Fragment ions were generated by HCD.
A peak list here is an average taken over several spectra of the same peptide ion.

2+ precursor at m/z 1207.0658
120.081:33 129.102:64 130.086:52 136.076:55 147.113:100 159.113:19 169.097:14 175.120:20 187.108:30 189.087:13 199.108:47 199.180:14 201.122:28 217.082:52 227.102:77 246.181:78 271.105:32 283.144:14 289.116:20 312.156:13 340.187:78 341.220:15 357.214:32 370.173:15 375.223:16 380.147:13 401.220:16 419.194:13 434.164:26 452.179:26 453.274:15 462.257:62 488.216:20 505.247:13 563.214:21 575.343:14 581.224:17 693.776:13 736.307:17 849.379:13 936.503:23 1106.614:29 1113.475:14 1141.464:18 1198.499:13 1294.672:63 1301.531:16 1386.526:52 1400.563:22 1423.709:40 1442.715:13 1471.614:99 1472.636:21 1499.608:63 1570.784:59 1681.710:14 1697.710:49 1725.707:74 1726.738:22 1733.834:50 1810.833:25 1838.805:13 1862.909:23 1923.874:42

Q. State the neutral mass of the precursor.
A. A neutral mass of 2412.117 Da follows from (m/z − 1.00728) × 2.

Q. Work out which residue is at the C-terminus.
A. Lysine [K].

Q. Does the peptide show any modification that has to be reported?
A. Yes, it has a sodium ion in place of a proton on E16.

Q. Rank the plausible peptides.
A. VSGGSYEYFEGMGLPELISEVK and a sodium ion in place of a proton (+21.982 Da), position not fixed by the fragments
Match confidence: 99%

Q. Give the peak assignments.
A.
ion	m/z
imm. F	120.081
y1-H2O	129.102
y1-NH3	130.086
imm. Y	136.076
y1	147.113
a2	159.113
b2-H2O	169.097
b2	187.108
int(SE-CO)	189.087
int(IS)	201.122
int(SE)	217.082
y2	246.181
b4-H2O	283.144
int(SGGS)	289.116
y3-H2O	357.214
b5-H2O	370.173
y3	375.223
int(SYE)	380.147
int(GLPE(na))	419.194
y4	462.257
y5	575.343
y8	936.503
y10	1106.614
y12	1294.672
y13	1423.709
y14	1570.784
a16	1697.710
b16	1725.707
b16 isotope	1726.738
y15	1733.834
b17	1838.805
y16	1862.909

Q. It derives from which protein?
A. Dipeptide-binding protein (dppA, P23847), residues 135 to 156.

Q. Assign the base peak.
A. m/z 147.113 is assigned as y1, that is, the last residue (K), charge 1+.